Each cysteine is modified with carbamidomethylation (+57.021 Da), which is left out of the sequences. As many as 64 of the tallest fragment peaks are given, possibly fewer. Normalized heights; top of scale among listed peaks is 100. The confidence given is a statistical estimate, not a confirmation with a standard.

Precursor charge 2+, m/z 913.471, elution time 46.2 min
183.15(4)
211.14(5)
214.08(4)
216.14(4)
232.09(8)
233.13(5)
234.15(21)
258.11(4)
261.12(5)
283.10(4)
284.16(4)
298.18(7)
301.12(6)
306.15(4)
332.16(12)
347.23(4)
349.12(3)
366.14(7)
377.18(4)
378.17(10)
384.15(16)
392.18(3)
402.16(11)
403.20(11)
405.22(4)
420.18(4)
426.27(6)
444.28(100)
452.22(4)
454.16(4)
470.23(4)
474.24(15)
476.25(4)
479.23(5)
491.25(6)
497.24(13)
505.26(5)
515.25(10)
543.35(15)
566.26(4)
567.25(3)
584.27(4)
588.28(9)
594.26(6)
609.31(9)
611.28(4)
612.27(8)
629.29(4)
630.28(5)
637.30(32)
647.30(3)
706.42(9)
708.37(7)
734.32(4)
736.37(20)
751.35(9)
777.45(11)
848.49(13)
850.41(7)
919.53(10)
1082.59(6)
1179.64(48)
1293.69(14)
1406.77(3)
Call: SGSSTLNPYAAAYVPLSK
Match probability: 0.99
Modifications: none
Chemical formula: C82H128N20O27
Calculated mass: 1824.9258 Da
Intensity explained: 69%
Bond coverage: 13 of 17
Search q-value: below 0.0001
Source protein: Polyadenylate-binding protein-interacting protein 6 (CID6, Q6NQH9)
Residues: 3-20
Protein's organism: Arabidopsis thaliana
Residues the ladder does not order: S1-S3, S4-T5, S17-K18
Matched peaks:
183.15(4) internal PL-CO
211.14(5) internal PL
214.08(4) b3-H2O
216.14(4) y2-H2O
232.09(8) b3
233.13(5) internal PY-CO
234.15(21) y2
258.11(4) ?
261.12(5) internal PY
283.10(4) ?
284.16(4) ?
298.18(7) internal PLS
301.12(6) b4-H2O
306.15(4) internal YAA
332.16(12) internal PYA
347.23(4) y3
349.12(3) ?
366.14(7) ?
377.18(4) internal YAAA
378.17(10) ?
384.15(16) ?
392.18(3) a5
402.16(11) b5-H2O
403.20(11) internal PYAA
405.22(4) internal AAYV
420.18(4) b5
426.27(6) y4-H2O
444.28(100) y4
452.22(4) ?
454.16(4) ?
470.23(4) ?
474.24(15) internal PYAAA
476.25(4) ?
479.23(5) ?
491.25(6) ?
497.24(13) ?
505.26(5) ?
515.25(10) b6-H2O
543.35(15) y5
566.26(4) ?
567.25(3) ?
584.27(4) ?
588.28(9) ?
594.26(6) ?
609.31(9) ?
611.28(4) ?
612.27(8) ?
629.29(4) b7-H2O
630.28(5) ?
637.30(32) internal PYAAAY
647.30(3) b7
706.42(9) y6
708.37(7) ?
734.32(4) ?
736.37(20) ?
751.35(9) ?
777.45(11) y7
848.49(13) y8
850.41(7) ?
919.53(10) y9
1082.59(6) y10
1179.64(48) y11
1293.69(14) y12
1406.77(3) y13

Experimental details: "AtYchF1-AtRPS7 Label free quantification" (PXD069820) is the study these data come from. The sample was obtained from Arabidopsis thaliana. Sample details: material: whole seedlings; time: 11 days old. Digestion enzyme: trypsin. Recorded with HCD fragmentation (instrument: Orbitrap Fusion Lumos).